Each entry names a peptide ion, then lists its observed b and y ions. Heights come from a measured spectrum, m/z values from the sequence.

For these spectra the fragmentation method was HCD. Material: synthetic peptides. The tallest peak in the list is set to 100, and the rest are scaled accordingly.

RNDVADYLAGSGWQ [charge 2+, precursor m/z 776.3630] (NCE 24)
{147.076, 100.0%} "y1" | {271.151, 1.7%} "b2" | {333.156, 47.2%} "y2" | {386.178, 7.0%} "b3" | {390.177, 25.3%} "y3" |
{417.691, 3.2%} "b7(2+)" | {474.233, 11.3%} "b8(2+)" | {477.209, 17.0%} "y4" | {485.247, 19.9%} "b4" | {509.751, 17.4%} "b9(2+)" |
{534.231, 60.2%} "y5" | {538.262, 13.3%} "b10(2+)" | {556.284, 19.4%} "b5" | {581.778, 4.6%} "b11(2+)" | {605.268, 56.2%} "y6" |
{610.289, 4.8%} "b12(2+)" | {671.311, 32.9%} "b6" | {703.328, 16.5%} "b13(2+)" | {718.352, 20.5%} "y7" | {834.374, 31.9%} "b7" |
{881.415, 7.2%} "y8" | {947.458, 77.1%} "b8" | {996.442, 2.8%} "y9" | {1018.495, 89.6%} "b9" | {1067.479, 4.1%} "y10" |
{1075.517, 23.3%} "b10" | {1162.549, 42.2%} "b11" | {1219.570, 79.1%} "b12" | {1405.650, 52.1%} "b13"

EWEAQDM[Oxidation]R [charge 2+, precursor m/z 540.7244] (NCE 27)
{175.119, 7.3%} "y1" | {283.124, 3.5%} "y4(2+)" | {316.129, 16.2%} "b2" | {318.642, 5.7%} "y5(2+)" | {322.154, 28.8%} "y2" |
{383.163, 5.9%} "y6(2+)" | {437.181, 48.5%} "y3" | {445.172, 5.9%} "b3" | {476.203, 6.2%} "y7(2+)" | {516.209, 1.4%} "b4" |
{565.240, 60.8%} "y4" | {636.277, 100.0%} "y5" | {644.267, 0.5%} "b5" | {759.294, 0.4%} "b6" | {765.320, 73.8%} "y6" |
{951.399, 1.3%} "y7"

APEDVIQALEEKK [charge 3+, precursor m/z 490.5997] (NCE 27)
{138.108, 0.6%} "y2(2+)" | {147.113, 9.6%} "y1" | {169.097, 21.9%} "b2" | {267.150, 1.2%} "y4(2+)" | {275.208, 28.5%} "y2" |
{298.140, 8.6%} "b3" | {323.692, 15.6%} "y5(2+)" | {359.211, 11.8%} "y6(2+)" | {404.250, 13.7%} "y3" | {413.167, 7.8%} "b4" |
{423.240, 14.8%} "y7(2+)" | {479.782, 13.1%} "y8(2+)" | {512.235, 57.2%} "b5" | {529.316, 11.8%} "y9(2+)" | {533.293, 56.8%} "y4" |
{586.830, 35.2%} "y10(2+)" | {625.319, 36.6%} "b6" | {646.377, 55.3%} "y5" | {651.351, 100.0%} "y11(2+)" | {699.877, 89.0%} "y12(2+)" |
{717.414, 90.6%} "y6" | {753.378, 26.2%} "b7" | {824.415, 15.7%} "b8" | {845.473, 35.1%} "y7" | {958.557, 11.9%} "y8" |
{1057.625, 1.9%} "y9" | {1066.542, 0.9%} "b10" | {1172.652, 2.8%} "y10" | {1301.695, 1.0%} "y11"

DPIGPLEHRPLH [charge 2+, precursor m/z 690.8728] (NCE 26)
{156.077, 13.0%} "y1" | {213.087, 6.1%} "b2" | {326.171, 5.6%} "b3" | {366.214, 5.7%} "y3" | {383.193, 4.2%} "b4" |
{499.780, 9.5%} "y8(2+)" | {522.315, 5.4%} "y4" | {528.291, 34.4%} "y9(2+)" | {584.833, 13.1%} "y10(2+)" | {633.359, 100.0%} "y11(2+)" |
{659.374, 10.5%} "y5" | {722.372, 5.6%} "b7" | {788.416, 7.3%} "y6" | {998.553, 13.4%} "y8" | {1015.532, 4.4%} "b9" |
{1055.574, 24.0%} "y9" | {1225.669, 5.6%} "b11"

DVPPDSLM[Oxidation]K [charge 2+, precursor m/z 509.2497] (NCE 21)
{147.113, 0.3%} "y1" | {215.103, 4.6%} "b2" | {294.148, 0.2%} "y2" | {312.155, 0.9%} "b3" | {402.202, 100.0%} "y7(2+)" |
{409.208, 0.1%} "b4" | {494.264, 0.1%} "y4" | {706.344, 3.6%} "y6" | {803.397, 13.5%} "y7"

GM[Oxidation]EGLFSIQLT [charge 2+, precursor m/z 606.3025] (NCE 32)
{120.066, 100.0%} "y1" | {205.064, 30.7%} "b2" | {233.150, 55.2%} "y2" | {334.107, 25.7%} "b3" | {361.208, 33.6%} "y3" |
{504.212, 38.3%} "b5" | {651.281, 31.7%} "b6" | {738.313, 42.5%} "b7" | {851.397, 22.9%} "b8"

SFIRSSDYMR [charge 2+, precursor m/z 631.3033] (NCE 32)
{175.119, 53.0%} "y1" | {235.108, 24.5%} "b2" | {306.159, 3.6%} "y2" | {348.192, 2.7%} "b3" | {397.196, 1.4%} "b7(2+)" |
{457.711, 3.2%} "y7(2+)" | {469.223, 91.8%} "y3" | {504.293, 7.3%} "b4" | {514.253, 6.3%} "y8(2+)" | {584.250, 2.5%} "y4" |
{587.787, 1.8%} "y9(2+)" | {591.325, 1.5%} "b5" | {671.282, 5.7%} "y5" | {678.357, 1.5%} "b6" | {758.314, 29.2%} "y6" |
{793.384, 100.0%} "b7" | {956.447, 24.1%} "b8" | {1087.488, 19.6%} "b9"